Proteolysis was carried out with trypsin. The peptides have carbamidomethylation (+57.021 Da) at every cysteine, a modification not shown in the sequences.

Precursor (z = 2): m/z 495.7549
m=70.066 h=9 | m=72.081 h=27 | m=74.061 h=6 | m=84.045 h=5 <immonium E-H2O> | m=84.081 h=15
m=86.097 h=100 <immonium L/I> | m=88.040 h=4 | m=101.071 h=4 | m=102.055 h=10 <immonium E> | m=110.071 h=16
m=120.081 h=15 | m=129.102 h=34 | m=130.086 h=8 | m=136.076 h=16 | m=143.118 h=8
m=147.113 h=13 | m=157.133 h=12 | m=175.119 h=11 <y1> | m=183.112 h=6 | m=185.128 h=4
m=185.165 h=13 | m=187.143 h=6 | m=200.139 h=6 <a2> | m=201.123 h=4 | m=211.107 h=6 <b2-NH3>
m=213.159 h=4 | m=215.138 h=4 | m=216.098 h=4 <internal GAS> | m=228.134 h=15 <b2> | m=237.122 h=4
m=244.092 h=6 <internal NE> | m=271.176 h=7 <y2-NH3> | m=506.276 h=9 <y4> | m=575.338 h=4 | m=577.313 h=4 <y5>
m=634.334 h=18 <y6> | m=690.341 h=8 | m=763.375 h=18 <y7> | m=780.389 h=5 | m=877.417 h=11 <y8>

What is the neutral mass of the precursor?
With 1.00728 as the proton mass, (m/z − 1.00728) × 2 = 989.495 Da.

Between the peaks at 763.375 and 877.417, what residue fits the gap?
A residue mass of 114.043, that of asparagine (N), matches the observed gap of 114.042.

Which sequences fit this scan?
1. INEGASMIR - near certain, 99%

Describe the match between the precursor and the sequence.
The calculated m/z equals 495.7555; accordingly, the error equals -1.2 ppm.